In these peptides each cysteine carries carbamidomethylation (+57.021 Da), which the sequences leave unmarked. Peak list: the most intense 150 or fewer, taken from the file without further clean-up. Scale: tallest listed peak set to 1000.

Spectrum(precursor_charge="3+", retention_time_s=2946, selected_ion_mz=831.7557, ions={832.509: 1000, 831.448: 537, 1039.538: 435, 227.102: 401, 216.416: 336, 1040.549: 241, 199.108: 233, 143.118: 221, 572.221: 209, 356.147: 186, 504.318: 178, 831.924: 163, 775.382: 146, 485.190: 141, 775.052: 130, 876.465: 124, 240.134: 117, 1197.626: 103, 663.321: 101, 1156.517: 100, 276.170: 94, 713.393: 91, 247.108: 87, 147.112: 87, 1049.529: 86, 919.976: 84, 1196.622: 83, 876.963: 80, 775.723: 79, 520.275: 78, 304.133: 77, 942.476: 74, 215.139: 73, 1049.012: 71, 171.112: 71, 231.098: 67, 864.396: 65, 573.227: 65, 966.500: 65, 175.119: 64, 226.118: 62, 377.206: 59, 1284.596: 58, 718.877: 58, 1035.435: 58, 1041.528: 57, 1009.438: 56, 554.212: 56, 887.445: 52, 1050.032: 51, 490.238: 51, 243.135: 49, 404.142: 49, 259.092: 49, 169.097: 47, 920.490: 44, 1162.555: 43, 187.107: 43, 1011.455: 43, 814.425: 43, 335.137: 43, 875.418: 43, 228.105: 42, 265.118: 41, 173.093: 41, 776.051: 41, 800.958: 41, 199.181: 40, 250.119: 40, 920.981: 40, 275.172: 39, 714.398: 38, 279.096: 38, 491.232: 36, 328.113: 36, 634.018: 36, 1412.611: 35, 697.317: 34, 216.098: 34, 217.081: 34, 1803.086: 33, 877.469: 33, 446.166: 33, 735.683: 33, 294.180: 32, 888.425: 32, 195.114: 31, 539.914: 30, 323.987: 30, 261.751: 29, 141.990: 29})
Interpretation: AVPEEESPPTAAFKPPPSLGNKET
Estimated probability: 90%
Alternative assignments: none in contention
Chemical formula: C111H173N27O38 | Error: +0.7 ppm | Source protein: Chromogranin-A (CHGA, P05059) | Residues: 240-263 | Species: Bos taurus | Specificity: one end was not made by the enzyme | Order not fixed by the main ion series: A1-V2, P3-E4, P8-K14, P16-N21, K22-T24
Assignments:
377.206 → y3
942.476 → y9
1039.538 → y10
520.275 → y10(2+)
876.465 → y17(2+)
919.976 → y18(2+)
1049.012 → y20(2+)
775.052 → y22(3+)
171.112 → b2
231.098 → y2-18
143.118 → a2
356.147 → internal PEE
572.221 → internal PEEES
573.227 → internal PEEES+i
775.382 → y22(3+)+i
775.723 → y22(3+)+2i
776.051 → y22(3+)+3i
876.963 → y17(2+)+i
877.469 → y17(2+)+2i
1040.549 → y10+i

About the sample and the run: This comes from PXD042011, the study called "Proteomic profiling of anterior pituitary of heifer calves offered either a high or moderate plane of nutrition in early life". organism=Bos taurus. Experimental condition: material: anterior pituitary; time: 21 weeks of age. The peptides result from digestion with trypsin. Mass spectrometer Q Exactive HF, fragmentation HCD.